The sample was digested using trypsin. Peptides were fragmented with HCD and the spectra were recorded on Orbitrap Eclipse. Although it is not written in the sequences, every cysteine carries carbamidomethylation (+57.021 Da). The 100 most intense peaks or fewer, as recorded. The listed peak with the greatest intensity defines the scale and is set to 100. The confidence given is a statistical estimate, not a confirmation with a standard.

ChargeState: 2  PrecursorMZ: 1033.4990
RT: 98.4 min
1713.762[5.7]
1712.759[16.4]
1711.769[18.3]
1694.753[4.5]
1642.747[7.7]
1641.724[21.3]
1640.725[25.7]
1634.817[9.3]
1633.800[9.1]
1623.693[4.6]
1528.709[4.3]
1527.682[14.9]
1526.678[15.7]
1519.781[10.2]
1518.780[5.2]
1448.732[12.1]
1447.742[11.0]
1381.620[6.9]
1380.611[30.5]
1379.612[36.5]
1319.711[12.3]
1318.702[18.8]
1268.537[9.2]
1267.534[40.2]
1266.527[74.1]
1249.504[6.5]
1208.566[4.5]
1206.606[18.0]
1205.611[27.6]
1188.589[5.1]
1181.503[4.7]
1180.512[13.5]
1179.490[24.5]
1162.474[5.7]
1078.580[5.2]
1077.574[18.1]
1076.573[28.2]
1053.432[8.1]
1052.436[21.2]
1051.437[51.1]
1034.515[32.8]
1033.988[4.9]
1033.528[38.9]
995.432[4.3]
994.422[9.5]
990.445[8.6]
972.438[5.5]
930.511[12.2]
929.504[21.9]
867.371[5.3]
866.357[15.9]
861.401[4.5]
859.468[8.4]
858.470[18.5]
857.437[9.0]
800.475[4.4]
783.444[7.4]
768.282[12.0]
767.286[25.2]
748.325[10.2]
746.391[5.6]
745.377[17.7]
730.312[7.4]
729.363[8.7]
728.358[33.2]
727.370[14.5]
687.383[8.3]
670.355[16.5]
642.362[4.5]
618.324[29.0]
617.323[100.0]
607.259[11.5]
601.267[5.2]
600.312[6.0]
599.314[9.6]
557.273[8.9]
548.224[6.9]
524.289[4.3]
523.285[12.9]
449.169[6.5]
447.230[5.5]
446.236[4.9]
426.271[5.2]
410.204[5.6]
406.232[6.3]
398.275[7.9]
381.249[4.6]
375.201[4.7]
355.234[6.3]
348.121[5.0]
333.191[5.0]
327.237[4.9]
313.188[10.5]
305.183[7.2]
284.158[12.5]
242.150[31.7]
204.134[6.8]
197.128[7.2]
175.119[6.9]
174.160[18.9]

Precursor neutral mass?
Neutral mass: 2064.983 Da; formula: (m/z − 1.00728) × 2.

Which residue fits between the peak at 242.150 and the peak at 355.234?
Gap of 113.084 observed, consistent with residue mass 113.084 for leucine or isoleucine (L/I).

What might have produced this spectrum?
GALLANFLSQGQVCCNGTR
Confidence in the match: 0.99

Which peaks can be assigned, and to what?
175.119 [y1 +R]; 333.191 [y3 +GT]; 447.230 [y4 +N]; 607.259 [y5 +C]; 767.286 [y6 +C]; 866.357 [y7 +V]; 994.422 [y8 +Q]; 1051.437 [y9 +G]; 1179.490 [y10 +Q]; 1266.527 [y11 +S]; 1379.612 [y12 +L]; 1526.678 [y13 +F]; 1640.725 [y14 +N]; 1711.769 [y15 +A]; 242.150 [b3 +GAL]; 355.234 [b4 +L]; 426.271 [b5 +A]; 687.383 [b7 +NF]; 800.475 [b8 +L]; 1162.474 [y10-NH3]; 1249.504 [y11-NH3]; 1623.693 [y14-NH3]; 1694.753 [y15-NH3]; 523.285 [b6-NH3]; 670.355 [b7-NH3]; 783.444 [b8-NH3]; 327.237 [a4]; 398.275 [a5]; 375.201 [internal NFL]; 446.236 [internal LANF]; 524.289 [b6-NH3 M+1]; 768.282 [y6 M+1]; 995.432 [y8 M+1]; 1052.436 [y9 M+1]; 1053.432 [y9 M+2]; 1267.534 [y11 M+1]; 1268.537 [y11 M+2]; 1380.611 [y12 M+1]; 1381.620 [y12 M+2]; 1527.682 [y13 M+1]; 1641.724 [y14 M+1]; 1712.759 [y15 M+1]; 1713.762 [y15 M+2]
Likely interfering peptide: VTTMDAELEFAIQPNTTGK, charge 2, m/z 1033.50; its peaks: 204.134 [y2]; 305.183 [y3]; 406.232 [y4]; 617.323 [y6]; 858.470 [y8]; 861.401 [b8]; 929.504 [y9]; 990.445 [b9]; 1076.573 [y10]; 1205.611 [y11]; 1318.702 [y12]; 1447.742 [y13]; 1518.780 [y14]; 1633.800 [y15]